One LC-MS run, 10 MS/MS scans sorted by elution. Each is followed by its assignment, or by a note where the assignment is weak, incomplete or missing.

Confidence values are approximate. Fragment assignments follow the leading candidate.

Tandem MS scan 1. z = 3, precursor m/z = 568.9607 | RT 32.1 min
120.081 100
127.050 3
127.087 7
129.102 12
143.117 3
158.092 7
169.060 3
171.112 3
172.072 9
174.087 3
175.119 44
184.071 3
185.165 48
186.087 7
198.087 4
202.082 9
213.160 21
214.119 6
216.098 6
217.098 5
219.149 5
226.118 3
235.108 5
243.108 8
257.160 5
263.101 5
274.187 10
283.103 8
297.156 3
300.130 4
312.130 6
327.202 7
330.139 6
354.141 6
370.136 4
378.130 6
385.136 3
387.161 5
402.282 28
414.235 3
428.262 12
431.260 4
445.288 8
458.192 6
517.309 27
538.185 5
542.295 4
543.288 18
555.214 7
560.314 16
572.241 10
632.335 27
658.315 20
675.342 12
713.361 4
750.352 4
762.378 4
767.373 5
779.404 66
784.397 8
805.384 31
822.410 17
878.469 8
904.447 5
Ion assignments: 175.119 y1+, 274.187 y2+, 445.288 y3+, 560.314 y4+, 675.342 y5+, 822.410 y6+, 213.160 b2+, 327.202 b3+, 414.235 b4+, 542.295 b5+, 713.361 b7+, 784.397 b8+, 158.092 y1-NH3+, 257.160 y2-NH3+, 428.262 y3-NH3+, 543.288 y4-NH3+, 658.315 y5-NH3+, 805.384 y6-NH3+, 904.447 y7-NH3+, 767.373 b8-NH3+, 185.165 a2+, 143.117 internal AV-CO, 171.112 internal AV, 172.072 internal GN, 174.087 internal NS-CO, 184.071 internal NS-H2O, 186.087 internal QG, 198.087 internal SQ-H2O, 202.082 internal NS, 214.119 internal VN, 216.098 internal SQ, 235.108 internal FD-CO, 243.108 internal GNA, 263.101 internal FD, 300.130 internal QGN, 312.130 internal NSQ-H2O, 330.139 internal NSQ, 378.130 internal FDD, 387.161 internal NSQG, 120.081 imm. F
Leading candidate: IVNSQGNAVFDDK[Carbamyl]VR - 90%
Modifications: carbamylation on K13

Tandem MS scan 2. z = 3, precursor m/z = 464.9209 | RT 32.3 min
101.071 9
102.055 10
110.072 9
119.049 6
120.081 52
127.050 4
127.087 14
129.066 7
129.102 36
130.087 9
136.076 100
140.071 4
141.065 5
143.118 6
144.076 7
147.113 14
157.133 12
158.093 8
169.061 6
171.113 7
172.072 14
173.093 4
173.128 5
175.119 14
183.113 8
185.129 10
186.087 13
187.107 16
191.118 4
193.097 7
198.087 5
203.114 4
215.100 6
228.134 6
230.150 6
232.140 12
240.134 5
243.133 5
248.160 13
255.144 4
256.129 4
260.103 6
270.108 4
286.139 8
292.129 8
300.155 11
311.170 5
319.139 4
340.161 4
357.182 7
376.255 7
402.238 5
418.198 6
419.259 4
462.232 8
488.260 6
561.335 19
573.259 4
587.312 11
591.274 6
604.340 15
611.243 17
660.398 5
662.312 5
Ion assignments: 147.113 y1+, 248.160 y2+, 419.259 y3+, 604.340 y5+, 185.129 b2+, 300.155 b3+, 129.102 y1-H2O+, 130.087 y1-NH3+, 230.150 y2-H2O+, 402.238 y3-NH3+, 587.312 y5-NH3+, 157.133 a2+, 228.134 internal VAG, 286.139 internal ADV, 292.129 internal AGY, 101.071 imm. Q, 136.076 imm. Y
Leading candidate: LADVAGYVGQK[Carbamyl]TK - 70%

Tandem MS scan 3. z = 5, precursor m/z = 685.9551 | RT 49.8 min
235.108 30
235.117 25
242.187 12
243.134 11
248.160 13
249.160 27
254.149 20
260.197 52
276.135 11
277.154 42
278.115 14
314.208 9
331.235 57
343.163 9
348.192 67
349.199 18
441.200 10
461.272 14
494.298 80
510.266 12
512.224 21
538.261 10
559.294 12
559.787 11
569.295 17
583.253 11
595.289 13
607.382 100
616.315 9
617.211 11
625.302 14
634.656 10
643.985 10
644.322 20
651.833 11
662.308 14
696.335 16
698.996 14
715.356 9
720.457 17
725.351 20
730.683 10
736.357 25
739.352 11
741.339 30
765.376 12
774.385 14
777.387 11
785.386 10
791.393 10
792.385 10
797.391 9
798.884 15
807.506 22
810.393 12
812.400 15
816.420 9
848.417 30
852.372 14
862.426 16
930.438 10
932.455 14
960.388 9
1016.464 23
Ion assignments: 260.197 y2+, 331.235 y3+, 494.298 y4+, 607.382 y5+, 720.457 y6+, 807.506 y7+, 461.272 y8++, 538.261 b5+, 595.289 b6+, 932.455 b9+, 559.294 b10++, 616.315 b11++, 651.833 b12++, 725.351 b13++, 798.884 b14++, 848.417 b15++, 643.985 b17+++, 736.357 b19+++, 242.187 y2-H2O+, 314.208 y3-NH3+, 254.149 b3-H2O+, 777.387 b8-H2O+, 510.266 a5+, 235.108 internal YA, 235.117 internal PH, 249.160 internal IY-CO, 277.154 internal IY, 278.115 internal YN, 348.192 internal IYA, 512.224 internal PHYN, 739.352 internal PHYNLN, 644.322 b17+++ isotope
Leading candidate: LSAEHGSLHK[Carbamidomethyl]NAM[Oxidation]FVPHYNLNANSIIYALK - 70% or LSAEHGSLH[Carbamidomethyl]KNAM[Oxidation]FVPHYNLNANSIIYALK - 20%

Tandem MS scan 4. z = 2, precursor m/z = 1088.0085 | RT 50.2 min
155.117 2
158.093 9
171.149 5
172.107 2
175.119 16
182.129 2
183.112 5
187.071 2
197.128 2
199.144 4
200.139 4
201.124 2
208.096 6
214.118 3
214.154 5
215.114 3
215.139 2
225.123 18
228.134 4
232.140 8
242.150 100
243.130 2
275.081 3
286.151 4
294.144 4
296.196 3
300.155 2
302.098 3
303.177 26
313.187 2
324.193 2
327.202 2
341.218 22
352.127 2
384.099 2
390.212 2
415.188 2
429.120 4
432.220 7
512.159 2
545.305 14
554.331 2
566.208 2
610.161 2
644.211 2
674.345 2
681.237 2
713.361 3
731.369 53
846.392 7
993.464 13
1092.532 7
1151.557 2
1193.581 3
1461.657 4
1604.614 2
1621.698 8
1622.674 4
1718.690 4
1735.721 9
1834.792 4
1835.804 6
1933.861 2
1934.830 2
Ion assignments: 175.119 y1+, 232.140 y2+, 303.177 y3+, 432.220 y4+, 545.305 y5+, 674.345 y6+, 731.369 y7+, 846.392 y8+, 993.464 y9+, 1092.532 y10+, 1193.581 y11+, 1461.657 y14+, 1621.698 y15+, 1735.721 y16+, 1834.792 y17+, 1933.861 y18+, 242.150 b2+, 341.218 b3+, 554.331 b5+, 158.093 y1-NH3+, 215.114 y2-NH3+, 286.151 y3-NH3+, 415.188 y4-NH3+, 713.361 y7-H2O+, 1718.690 y16-NH3+, 225.123 b2-NH3+, 324.193 b3-NH3+, 214.154 a2+, 171.149 internal VV-CO, 183.112 internal TV-H2O, 187.071 internal GE, 199.144 internal VV, 200.139 internal QV-CO, 201.124 internal TV, 214.118 internal VN, 228.134 internal QV, 275.081 internal NC[Carbamidomethyl], 300.155 internal GEL, 302.098 internal DGE, 313.187 internal VVN, 327.202 internal QVV, 429.120 internal NC[Carbamidomethyl]N[Ammonia-loss]G, 1835.804 y17+ isotope
Leading candidate: LQVVNC[Carbamidomethyl]N[Ammonia-loss]GNTVFDGELEAGR - 35% or LQVVNC[Carbamidomethyl]NGN[Ammonia-loss]TVFDGELEAGR - 35%

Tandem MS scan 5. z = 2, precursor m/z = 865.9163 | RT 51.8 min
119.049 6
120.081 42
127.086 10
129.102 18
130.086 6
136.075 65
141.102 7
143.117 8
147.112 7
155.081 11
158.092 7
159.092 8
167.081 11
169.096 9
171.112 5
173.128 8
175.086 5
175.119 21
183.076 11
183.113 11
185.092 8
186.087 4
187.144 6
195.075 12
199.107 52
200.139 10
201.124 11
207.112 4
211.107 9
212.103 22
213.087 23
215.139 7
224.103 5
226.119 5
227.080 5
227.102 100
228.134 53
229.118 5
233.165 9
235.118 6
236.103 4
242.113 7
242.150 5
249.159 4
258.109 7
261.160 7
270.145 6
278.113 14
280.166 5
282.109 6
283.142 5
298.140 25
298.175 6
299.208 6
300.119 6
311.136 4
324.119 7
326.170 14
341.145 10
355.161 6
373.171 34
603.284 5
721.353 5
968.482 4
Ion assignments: 373.171 y4+, 228.134 b2+, 968.482 b10+, 258.109 y3-H2O+, 355.161 y4-H2O+, 211.107 b2-NH3+, 200.139 a2+, 224.103 internal GPS-H2O, 242.113 internal GPS, 282.109 internal SPD-H2O, 298.140 internal PEA, 300.119 internal SPD, 326.170 internal PDI, 341.145 internal NPE, 136.075 imm. Y
Leading candidate: LNIGPSSSPDIYNPEAG - 60%

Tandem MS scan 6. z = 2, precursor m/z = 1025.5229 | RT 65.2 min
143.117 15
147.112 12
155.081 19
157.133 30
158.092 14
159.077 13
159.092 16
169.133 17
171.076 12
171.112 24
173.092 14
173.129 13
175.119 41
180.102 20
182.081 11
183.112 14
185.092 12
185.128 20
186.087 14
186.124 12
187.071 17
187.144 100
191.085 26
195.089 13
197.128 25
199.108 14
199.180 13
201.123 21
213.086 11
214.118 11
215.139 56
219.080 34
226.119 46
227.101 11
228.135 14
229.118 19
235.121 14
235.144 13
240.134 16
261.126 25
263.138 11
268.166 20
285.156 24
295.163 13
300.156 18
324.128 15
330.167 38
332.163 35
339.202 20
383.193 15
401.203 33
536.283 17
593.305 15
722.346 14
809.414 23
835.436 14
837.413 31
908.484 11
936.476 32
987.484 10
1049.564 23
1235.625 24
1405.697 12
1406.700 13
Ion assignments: 182.081 y1+, 295.163 y2+, 1406.700 y13+, 215.139 b2+, 330.167 b3+, 401.203 b4+, 837.413 b8+, 936.476 b9+, 1049.564 b10+, 1235.625 b12+, 197.128 b2-H2O+, 383.193 b4-H2O+, 1405.697 b14-H2O+, 187.144 a2+, 809.414 a8+, 908.484 a9+, 300.156 internal LDA, 324.128 internal EGH, 332.163 internal LM[Oxidation]A
Leading candidate: TLDAIEGHVLGESTLM[Oxidation]AIY at M+1 - 90%
Modifications: oxidation on M16

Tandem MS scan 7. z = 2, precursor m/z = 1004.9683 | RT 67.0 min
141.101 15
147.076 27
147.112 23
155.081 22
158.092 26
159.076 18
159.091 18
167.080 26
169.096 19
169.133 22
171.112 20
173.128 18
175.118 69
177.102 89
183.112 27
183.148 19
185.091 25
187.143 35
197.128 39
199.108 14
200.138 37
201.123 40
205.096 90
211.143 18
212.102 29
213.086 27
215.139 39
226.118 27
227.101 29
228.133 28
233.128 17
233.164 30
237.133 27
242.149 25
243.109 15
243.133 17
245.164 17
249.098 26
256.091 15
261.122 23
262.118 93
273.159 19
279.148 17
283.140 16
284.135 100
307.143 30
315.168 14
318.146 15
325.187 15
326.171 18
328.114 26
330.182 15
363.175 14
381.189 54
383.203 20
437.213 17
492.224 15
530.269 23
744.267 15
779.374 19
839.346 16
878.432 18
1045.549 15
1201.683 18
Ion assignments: 147.076 y1+, 284.135 y2+, 383.203 y3+, 530.269 y4+, 205.096 b2+, 262.118 b3+, 177.102 a2+, 328.114 internal PDD
Leading candidate: GFGFITPDDGTEELFVHQ - 50%

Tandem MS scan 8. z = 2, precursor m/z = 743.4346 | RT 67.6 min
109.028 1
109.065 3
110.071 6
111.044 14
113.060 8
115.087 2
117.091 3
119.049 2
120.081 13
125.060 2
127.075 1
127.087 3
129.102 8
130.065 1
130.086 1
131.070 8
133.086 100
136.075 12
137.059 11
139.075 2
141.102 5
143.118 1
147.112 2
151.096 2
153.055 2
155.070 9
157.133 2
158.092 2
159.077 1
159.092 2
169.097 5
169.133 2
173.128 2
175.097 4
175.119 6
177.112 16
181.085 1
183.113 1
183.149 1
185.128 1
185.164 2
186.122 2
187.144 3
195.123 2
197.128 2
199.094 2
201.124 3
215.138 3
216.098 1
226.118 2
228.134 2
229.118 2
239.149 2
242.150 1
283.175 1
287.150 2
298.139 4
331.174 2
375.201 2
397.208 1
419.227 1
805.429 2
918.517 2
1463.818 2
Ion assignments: no ion series assigned
Leading candidate: no peptide assigned

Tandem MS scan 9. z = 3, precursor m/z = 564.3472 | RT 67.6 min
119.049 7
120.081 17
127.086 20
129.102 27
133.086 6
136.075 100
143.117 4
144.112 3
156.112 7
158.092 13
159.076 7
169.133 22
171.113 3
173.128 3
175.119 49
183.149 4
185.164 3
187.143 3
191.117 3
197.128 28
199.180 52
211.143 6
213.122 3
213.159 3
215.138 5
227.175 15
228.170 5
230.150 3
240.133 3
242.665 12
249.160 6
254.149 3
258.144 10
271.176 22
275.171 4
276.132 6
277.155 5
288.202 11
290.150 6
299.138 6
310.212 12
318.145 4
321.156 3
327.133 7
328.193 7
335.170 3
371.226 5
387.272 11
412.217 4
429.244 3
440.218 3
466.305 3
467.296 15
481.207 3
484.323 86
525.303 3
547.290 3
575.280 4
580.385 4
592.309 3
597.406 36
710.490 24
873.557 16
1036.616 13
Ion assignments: 175.119 y1+, 288.202 y2+, 387.272 y3+, 242.665 y4++, 597.406 y5+, 710.490 y6+, 873.557 y7+, 1036.616 y8+, 227.175 b2+, 158.092 y1-NH3+, 271.176 y2-NH3+, 467.296 y4-NH3+, 580.385 y5-NH3+, 310.212 b3-H2O+, 466.305 b5-H2O+, 199.180 a2+, 159.076 internal TG, 169.133 internal PV-CO, 183.149 internal LP-CO, 185.164 internal VI-CO, 187.143 internal IT-CO, 197.128 internal PV, 211.143 internal LP, 213.159 internal VI, 215.138 internal IT, 240.133 internal TGV-H2O, 249.160 internal YI-CO, 258.144 internal TGV, 277.155 internal YI, 299.138 internal YY-CO, 327.133 internal YY, 335.170 internal K[Carbamyl]Y, 371.226 internal ITGV, 429.244 internal TGVK[Carbamyl], 440.218 internal YYI, 136.075 imm. Y
Leading candidate: LITGVK[Carbamyl]YYILPVIR - 90%
Modifications: carbamylation on K6

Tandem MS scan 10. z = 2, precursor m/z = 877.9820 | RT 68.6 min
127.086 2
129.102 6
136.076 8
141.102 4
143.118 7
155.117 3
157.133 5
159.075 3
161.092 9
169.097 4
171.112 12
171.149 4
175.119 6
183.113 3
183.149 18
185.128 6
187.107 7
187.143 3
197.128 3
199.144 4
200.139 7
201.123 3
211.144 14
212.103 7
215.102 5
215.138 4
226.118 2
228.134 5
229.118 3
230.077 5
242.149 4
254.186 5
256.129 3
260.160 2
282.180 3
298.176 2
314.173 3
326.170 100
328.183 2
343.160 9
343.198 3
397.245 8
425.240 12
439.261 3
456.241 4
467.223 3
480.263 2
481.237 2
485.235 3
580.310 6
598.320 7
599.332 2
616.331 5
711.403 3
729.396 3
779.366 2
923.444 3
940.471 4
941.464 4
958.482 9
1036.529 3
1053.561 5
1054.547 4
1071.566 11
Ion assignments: 161.092 y2+, 260.160 y3+, 185.128 b2+, 242.149 b3+, 343.198 b4+, 616.331 b7+, 958.482 b10+, 1071.566 b11+, 456.241 y5-H2O+, 598.320 b7-H2O+, 711.403 b8-H2O+, 940.471 b10-H2O+, 941.464 b10-NH3+, 1053.561 b11-H2O+, 1054.547 b11-NH3+, 157.133 a2+, 314.173 internal DVV, 326.170 internal DLP, 328.183 internal LDV, 343.160 internal IND, 425.240 internal PLDV
Leading candidate: LAGTSSVINDLPLDVVAA - 90%
Modifications: none | Specificity: one end was not made by the enzyme

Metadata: The protein sample was treated with trypsin for digestion. These are HCD spectra.